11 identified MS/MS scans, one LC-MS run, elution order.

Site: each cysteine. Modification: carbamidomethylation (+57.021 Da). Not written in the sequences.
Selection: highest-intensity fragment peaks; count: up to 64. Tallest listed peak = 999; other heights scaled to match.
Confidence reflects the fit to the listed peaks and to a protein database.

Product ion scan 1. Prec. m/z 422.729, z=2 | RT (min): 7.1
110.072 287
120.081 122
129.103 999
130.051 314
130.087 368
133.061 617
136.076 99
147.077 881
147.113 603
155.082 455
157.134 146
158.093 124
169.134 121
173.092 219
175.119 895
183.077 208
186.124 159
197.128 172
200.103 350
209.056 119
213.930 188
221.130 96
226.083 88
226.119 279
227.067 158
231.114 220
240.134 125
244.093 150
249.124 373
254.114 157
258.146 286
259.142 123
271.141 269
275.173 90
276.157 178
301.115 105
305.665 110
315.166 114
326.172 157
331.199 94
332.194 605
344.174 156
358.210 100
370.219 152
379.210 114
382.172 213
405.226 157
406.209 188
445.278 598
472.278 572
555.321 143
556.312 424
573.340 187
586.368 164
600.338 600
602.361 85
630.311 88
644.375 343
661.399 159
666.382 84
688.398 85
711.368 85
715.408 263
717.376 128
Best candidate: EAAQLGQK
Probability correct: 99%
Chemical formula: C35H61N11O13; Calculated mass: 843.4450 Da; Source protein: thioredoxin-disulfide reductase (NADPH) (txnrd2.2, A0AB13A3F5); Position in protein: 50-57
Fragment assignments: {"129.103": "y1-H2O", "332.194": "y3", "147.113": "y1", "445.278": "y4", "556.312": "y5-NH3", "130.087": "y1-NH3", "644.375": "y6", "258.146": "y2-NH3", "271.141": "int(AAQ)", "715.408": "y7", "173.092": "a2", "382.172": "b4-H2O", "183.077": "b2-H2O", "573.340": "y5", "254.114": "b3-H2O", "315.166": "y3-NH3", "358.210": "y7++", "275.173": "y2"}

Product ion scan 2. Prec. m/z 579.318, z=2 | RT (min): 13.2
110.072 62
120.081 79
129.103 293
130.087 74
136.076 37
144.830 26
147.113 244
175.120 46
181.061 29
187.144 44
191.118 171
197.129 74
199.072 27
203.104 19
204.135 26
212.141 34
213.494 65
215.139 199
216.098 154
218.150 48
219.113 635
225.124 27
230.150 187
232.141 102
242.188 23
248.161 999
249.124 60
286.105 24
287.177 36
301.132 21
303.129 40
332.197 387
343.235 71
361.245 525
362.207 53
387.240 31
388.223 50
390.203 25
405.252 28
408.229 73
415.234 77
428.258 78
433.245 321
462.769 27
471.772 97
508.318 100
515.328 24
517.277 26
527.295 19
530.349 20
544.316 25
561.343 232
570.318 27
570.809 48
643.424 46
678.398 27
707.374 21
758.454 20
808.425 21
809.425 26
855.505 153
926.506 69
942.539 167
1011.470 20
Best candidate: SQSPDINKLR
Probability correct: 90%
Chemical formula: C48H84N16O17; Calculated mass: 1156.6200 Da; Source protein: Sucrase-isomaltase, intestinal (si, A0AC58HWA7); Position in protein: 989-998
Fragment assignments: {"942.539": "y8", "216.098": "b2", "855.505": "y7", "471.772": "y8++", "428.258": "y7++", "570.809": "p-NH3++", "643.424": "y5", "175.120": "y1", "303.129": "b3", "570.318": "p-H2O++", "462.769": "y8-H2O++", "199.072": "b2-NH3", "286.105": "b3-NH3", "530.349": "y4", "758.454": "y6", "527.295": "y9-NH3++"}

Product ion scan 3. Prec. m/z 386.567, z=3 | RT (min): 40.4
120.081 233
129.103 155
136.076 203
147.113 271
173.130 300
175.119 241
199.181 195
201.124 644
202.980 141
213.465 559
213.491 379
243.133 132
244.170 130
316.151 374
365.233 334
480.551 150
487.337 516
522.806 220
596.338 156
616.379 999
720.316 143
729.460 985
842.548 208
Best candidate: LSDIIEAIKR
Probability correct: 99%
Chemical formula: C51H92N14O16; Calculated mass: 1156.6816 Da; Source protein: Sorting nexin-5 (si:dkey-28n18.9, A0A8M9QGA7); Position in protein: 236-245
Fragment assignments: {"616.379": "y5", "729.460": "y6", "201.124": "b2", "487.337": "y4", "316.151": "b3", "365.233": "y6++", "173.130": "a2", "175.119": "y1", "522.806": "y9++", "842.548": "y7", "243.133": "int(IE)", "244.170": "y4++"}

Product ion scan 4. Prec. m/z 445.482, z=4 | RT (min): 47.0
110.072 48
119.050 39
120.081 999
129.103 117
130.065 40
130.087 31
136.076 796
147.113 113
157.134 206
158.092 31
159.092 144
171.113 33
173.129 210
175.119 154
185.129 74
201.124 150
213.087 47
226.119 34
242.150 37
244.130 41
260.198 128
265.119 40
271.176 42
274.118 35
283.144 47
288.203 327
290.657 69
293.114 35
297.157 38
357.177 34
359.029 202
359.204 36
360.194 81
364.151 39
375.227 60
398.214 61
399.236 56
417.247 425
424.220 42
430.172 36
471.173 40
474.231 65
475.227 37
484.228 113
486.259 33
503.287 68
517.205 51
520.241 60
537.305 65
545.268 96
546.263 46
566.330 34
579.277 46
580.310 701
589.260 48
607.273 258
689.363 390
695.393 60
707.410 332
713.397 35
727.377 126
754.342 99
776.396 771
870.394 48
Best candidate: TIHLTFVPDEEVGGHK
Probability correct: 90%
Chemical formula: C80H123N21O25; Calculated mass: 1777.8999 Da; Source protein: Aminoacylase-1 isoform X1 (acy1, A0AC58IDX9); Position in protein: 157-172
Fragment assignments: {"120.081": "imm F", "129.103": "y1-H2O", "484.228": "y9++", "147.113": "y1", "398.214": "y4", "695.393": "b6-H2O", "110.072": "imm H", "870.394": "y8", "475.227": "y9-H2O++", "713.397": "b6", "566.330": "b5", "130.087": "y1-NH3"}
Another precursor seems to contribute: ALGLLGYGK, charge 2, m/z 446.27; its peaks: b2 185.129, b3 242.150, y4 424.220, y5 537.305, y7 707.410

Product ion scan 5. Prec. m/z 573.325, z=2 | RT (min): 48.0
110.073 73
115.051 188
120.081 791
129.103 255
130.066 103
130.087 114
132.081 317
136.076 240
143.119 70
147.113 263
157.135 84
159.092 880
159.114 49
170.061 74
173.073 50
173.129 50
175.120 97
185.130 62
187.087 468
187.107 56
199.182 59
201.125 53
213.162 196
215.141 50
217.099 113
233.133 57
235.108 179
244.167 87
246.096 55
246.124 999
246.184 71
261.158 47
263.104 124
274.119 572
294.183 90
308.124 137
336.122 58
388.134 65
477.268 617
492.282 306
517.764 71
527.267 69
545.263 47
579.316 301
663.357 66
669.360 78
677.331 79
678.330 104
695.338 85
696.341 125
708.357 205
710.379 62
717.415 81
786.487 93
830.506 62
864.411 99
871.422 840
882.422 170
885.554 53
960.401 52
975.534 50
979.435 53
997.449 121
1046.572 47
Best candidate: VSEITELINK
Probability correct: 90%
Chemical formula: C50H88N12O18; Calculated mass: 1144.6340 Da; Source protein: Exosome complex component RRP45 (exosc9, Q5XJQ5); Position in protein: 258-267
Fragment assignments: {"147.113": "y1", "129.103": "y1-H2O", "130.087": "y1-NH3", "717.415": "y6", "830.506": "y7", "187.107": "b2", "159.114": "a2", "261.158": "y2", "1046.572": "y9"}

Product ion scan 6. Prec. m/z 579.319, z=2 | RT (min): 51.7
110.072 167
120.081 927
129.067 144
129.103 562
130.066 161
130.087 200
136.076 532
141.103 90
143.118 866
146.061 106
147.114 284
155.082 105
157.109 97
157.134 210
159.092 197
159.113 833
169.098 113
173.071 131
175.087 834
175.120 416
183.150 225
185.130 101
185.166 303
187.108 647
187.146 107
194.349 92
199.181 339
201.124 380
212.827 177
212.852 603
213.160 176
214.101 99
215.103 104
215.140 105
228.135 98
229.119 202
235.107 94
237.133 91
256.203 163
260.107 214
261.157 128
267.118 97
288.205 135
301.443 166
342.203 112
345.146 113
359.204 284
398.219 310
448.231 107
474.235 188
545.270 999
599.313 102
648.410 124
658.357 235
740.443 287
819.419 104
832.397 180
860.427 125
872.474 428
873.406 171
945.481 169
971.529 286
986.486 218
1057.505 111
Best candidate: SVVDFLVHNK
Probability correct: 95%
Chemical formula: C53H84N14O15; Calculated mass: 1156.6241 Da; Source protein: Translation initiation factor eIF2B subunit gamma (eif2b3, Q7ZTY5); Position in protein: 214-223
Fragment assignments: {"120.081": "imm F", "159.113": "a2", "187.108": "b2", "129.103": "y1-H2O", "872.474": "y7", "398.219": "y3", "971.529": "y8", "147.114": "y1", "130.087": "y1-NH3", "110.072": "imm H", "261.157": "y2", "169.098": "b2-H2O"}

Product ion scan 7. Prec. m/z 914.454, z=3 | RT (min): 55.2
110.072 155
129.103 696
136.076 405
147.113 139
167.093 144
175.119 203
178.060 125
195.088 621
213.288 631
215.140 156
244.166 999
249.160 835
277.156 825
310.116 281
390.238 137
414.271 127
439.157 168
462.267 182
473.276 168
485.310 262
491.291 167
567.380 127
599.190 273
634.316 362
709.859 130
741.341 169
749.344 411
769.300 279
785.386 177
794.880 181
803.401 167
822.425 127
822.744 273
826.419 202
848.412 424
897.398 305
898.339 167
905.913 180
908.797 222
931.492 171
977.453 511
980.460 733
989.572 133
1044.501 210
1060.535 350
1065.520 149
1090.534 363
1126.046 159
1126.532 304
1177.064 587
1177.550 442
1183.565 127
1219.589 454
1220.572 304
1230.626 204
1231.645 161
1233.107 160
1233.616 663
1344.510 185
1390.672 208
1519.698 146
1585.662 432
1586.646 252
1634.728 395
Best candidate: YIITYKPEEGEAKELEVDGDVTSR
Probability correct: 99%
Chemical formula: C120H189N29O44; Calculated mass: 2740.3443 Da; Source protein: Collagen alpha-1(XII) chain (col12a1a, A0AB32TBL0); Position in protein: 1596-1619
Fragment assignments: {"249.160": "a2", "277.156": "b2", "980.460": "y18++", "977.453": "y9", "1219.589": "y11", "848.412": "y8", "749.344": "y7", "136.076": "imm Y", "1090.534": "y10", "634.316": "y6", "1044.501": "y19++", "175.119": "y1", "826.419": "b14++", "462.267": "y4", "473.276": "b4-H2O", "491.291": "b4", "1233.107": "y22++", "1126.046": "y20++", "390.238": "b3", "709.859": "y13++"}
Another precursor seems to contribute: GHDECGIESEMVAGLPK, charge 2, m/z 914.92; its peaks: y1 147.113, b2 195.088, y2 244.166, b3 310.116, y4 414.271, b4 439.157, y5 485.310, b5 599.190, b8 898.339, y9 931.492, y10 1060.535, y13 1390.672, b15 1585.662

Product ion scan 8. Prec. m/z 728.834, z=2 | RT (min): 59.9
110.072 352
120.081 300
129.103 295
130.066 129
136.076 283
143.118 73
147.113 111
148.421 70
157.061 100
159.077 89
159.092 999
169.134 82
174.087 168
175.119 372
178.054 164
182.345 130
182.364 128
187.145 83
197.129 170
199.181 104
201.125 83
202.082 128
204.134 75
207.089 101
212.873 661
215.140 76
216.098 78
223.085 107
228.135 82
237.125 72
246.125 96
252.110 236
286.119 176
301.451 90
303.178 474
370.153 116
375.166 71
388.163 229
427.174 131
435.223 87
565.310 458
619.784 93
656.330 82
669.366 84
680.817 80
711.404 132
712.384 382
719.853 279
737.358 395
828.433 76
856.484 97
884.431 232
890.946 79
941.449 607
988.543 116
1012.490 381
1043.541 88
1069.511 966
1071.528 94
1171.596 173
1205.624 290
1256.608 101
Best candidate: NSWGAGFGDGGYIR
Probability correct: 99%
Chemical formula: C65H89N19O20; Calculated mass: 1455.6531 Da; Source protein: Cathepsin S, ortholog 2, tandem duplicate 2 isoform X1 (ctss2.2, A0A8M3ATF0); Position in protein: 304-317
Fragment assignments: {"159.092": "imm W", "1069.511": "y11", "941.449": "y9", "565.310": "y5", "737.358": "y7", "1012.490": "y10", "175.119": "y1", "120.081": "imm F", "136.076": "imm Y", "884.431": "y8", "388.163": "b3", "174.087": "a2", "427.174": "b4-H2O", "202.082": "b2", "370.153": "b3-H2O", "619.784": "y12-NH3++"}

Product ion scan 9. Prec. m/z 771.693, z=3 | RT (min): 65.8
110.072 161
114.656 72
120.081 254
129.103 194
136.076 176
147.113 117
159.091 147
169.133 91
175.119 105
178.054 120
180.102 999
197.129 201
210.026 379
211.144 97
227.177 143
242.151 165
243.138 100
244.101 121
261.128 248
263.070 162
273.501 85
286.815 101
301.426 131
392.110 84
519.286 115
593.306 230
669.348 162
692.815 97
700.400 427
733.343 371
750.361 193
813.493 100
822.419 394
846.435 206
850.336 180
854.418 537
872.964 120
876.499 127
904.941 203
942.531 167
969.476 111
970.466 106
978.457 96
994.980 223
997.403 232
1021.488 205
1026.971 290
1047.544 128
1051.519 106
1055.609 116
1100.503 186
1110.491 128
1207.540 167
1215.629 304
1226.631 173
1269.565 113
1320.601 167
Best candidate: LM(ox)DETPLIDGHNDLPWQM(ox)R
Probability correct: 99%
Chemical formula: C99H153N27O33S2; Calculated mass: 2312.0566 Da; Source protein: Dipeptidase (dpep1, F1QFU9); Position in protein: 31-49
Fragment assignments: {"854.418": "y14++", "822.419": "y14-CH4SO++", "733.343": "y5", "1026.971": "y17++", "261.128": "b2", "994.980": "y17-CH4SO++", "846.435": "y6", "904.941": "y15++", "197.129": "b2-CH4SO", "750.361": "p-CH4SO+++", "1100.503": "y18++", "1320.601": "y11-CH4SO", "669.348": "y5-CH4SO", "110.072": "imm H", "159.091": "imm W", "1269.565": "y10", "969.476": "y16++", "175.119": "y1", "692.815": "y11++", "392.110": "int(M(ox)DE)"}

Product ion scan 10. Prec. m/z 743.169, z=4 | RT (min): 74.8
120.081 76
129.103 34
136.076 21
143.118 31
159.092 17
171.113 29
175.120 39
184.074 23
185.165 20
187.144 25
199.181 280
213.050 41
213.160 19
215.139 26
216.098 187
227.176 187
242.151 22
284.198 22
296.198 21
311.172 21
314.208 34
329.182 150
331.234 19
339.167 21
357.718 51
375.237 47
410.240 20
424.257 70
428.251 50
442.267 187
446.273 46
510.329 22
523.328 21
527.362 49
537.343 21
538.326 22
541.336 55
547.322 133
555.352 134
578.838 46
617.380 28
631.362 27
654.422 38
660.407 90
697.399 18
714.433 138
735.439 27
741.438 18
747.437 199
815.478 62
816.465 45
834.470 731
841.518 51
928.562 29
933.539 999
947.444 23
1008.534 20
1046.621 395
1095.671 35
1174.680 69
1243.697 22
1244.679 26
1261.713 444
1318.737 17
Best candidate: AVLATLKPSTLPSVCLGGFEITPPVVFR
Probability correct: 90%
Chemical formula: C138H225N33O37S; Calculated mass: 2968.6460 Da; Source protein: Nucleophosmin (npm1a, E7FCU0); Position in protein: 68-95
Fragment assignments: {"1261.713": "y11", "714.433": "y6", "120.081": "imm F", "815.478": "y7", "357.718": "y6++", "175.120": "y1", "1095.671": "b11", "143.118": "a2", "171.113": "b2", "928.562": "y8", "617.380": "y5", "631.362": "y11++", "1244.679": "y11-NH3", "284.198": "b3", "1243.697": "y11-H2O", "697.399": "y6-NH3", "1318.737": "y12"}

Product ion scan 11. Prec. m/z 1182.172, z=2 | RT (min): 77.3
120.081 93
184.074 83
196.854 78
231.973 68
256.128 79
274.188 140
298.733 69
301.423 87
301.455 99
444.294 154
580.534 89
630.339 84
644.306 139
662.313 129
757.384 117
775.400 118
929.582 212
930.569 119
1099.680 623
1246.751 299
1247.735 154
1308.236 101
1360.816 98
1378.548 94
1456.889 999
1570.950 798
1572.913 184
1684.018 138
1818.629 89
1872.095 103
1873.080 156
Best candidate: VSSFATSINPLFGIVTSVVAVVR
Probability correct: 90%
Chemical formula: C109H179N27O31; Calculated mass: 2362.3260 Da; Source protein: Rapunzel 2 (rpz2, B9VEN1); Position in protein: 21-43
Fragment assignments: {"1456.889": "y14", "1099.680": "y11", "1246.751": "y12", "929.582": "y9", "444.294": "y4", "274.188": "y2", "1684.018": "y16", "662.313": "b7-H2O", "775.400": "b8-H2O", "1872.095": "y18", "120.081": "imm F", "256.128": "b3-H2O"}

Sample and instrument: Organism(s): Danio rerio. GI tract homogenized in 1% SDS with sonication; proteins run ~2 cm into 12% SDS-PAGE, in-gel reduction, alkylation and trypsin digestion; peptides extracted with formic acid/acetonitrile; label-free LC-MS/MS on Q Exactive HF. Conditions of this sample: material: gastrointestinal tract. Enzyme: trypsin. For these measurements the instrument was Q Exactive HF and fragmentation was done by HCD.